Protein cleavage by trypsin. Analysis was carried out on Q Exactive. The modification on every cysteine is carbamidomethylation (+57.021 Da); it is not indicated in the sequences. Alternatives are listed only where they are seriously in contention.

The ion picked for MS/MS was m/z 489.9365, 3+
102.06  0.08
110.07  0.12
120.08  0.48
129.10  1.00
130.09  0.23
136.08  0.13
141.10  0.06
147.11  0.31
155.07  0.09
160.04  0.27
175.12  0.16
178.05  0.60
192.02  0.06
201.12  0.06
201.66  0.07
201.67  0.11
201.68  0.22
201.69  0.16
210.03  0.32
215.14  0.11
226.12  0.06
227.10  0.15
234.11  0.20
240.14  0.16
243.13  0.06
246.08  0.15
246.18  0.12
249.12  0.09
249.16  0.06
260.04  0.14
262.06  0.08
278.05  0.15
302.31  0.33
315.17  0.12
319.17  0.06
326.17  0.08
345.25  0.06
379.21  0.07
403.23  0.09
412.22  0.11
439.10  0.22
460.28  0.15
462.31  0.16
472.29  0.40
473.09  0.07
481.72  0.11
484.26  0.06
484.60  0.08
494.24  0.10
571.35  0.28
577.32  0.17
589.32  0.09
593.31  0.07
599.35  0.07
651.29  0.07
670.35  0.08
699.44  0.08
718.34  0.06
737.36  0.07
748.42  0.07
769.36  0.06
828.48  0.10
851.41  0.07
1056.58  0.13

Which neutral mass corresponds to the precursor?
1466.788 Da, from (m/z − 1.00728) × 3.

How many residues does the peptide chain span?
The peptide has 13 residues.

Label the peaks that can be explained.
y1 +K = 147.11; y2 +V = 246.18; y3 +V = 345.25; y5 +PE = 571.35; y6 +K = 699.44; y7 +E = 828.48; y9 +PM = 1056.58; y10 2+ +P = 577.32; y12 2+ +DA = 670.35; b3 +KDA = 315.17; b4 +P = 412.22; b7 +PME = 769.36; y1-H2O = 129.10; y1-NH3 = 130.09; b2-H2O = 226.12; b2-NH3 = 227.10; precursor-NH3 3+ = 484.26; int. PEV = 326.17; imm E = 102.06; precursor-NH3 3+ M+1 = 484.60

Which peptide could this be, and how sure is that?
KDAPPMEKPEVVK
ID confidence: confident, 99%

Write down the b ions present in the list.
b3, b4 and b7.

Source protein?
Small ribosomal subunit protein uS19 (RPS15, Q56K10), residues 65 to 77.